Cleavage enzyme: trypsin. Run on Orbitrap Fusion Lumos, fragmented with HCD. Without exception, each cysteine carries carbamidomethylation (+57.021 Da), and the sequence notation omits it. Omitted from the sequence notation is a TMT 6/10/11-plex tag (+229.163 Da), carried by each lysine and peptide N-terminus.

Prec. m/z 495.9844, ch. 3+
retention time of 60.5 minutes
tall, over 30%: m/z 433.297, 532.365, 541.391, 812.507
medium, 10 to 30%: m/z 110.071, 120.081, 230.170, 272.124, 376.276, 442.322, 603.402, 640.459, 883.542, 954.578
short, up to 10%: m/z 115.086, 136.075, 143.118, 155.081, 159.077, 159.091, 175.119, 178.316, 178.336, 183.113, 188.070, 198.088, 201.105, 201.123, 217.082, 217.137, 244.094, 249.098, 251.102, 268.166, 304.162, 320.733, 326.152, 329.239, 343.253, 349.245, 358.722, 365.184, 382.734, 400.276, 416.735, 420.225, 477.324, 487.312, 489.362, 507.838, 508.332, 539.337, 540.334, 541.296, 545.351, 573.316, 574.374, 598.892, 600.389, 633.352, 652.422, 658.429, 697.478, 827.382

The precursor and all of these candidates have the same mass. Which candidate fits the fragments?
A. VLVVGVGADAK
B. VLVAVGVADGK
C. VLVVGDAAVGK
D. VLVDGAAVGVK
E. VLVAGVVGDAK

The answer is C.

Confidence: very high, 99%
Identified fragments:
230.17,intact tag
244.09,GDA internal
272.12,VGD internal
329.24,b1+
376.28,y1+
433.30,y2+
442.32,b2+
532.37,y3+
541.39,b3+
603.40,y4+
640.46,b4+
697.48,b5+
812.51,b6+
883.54,b7+
954.58,b8+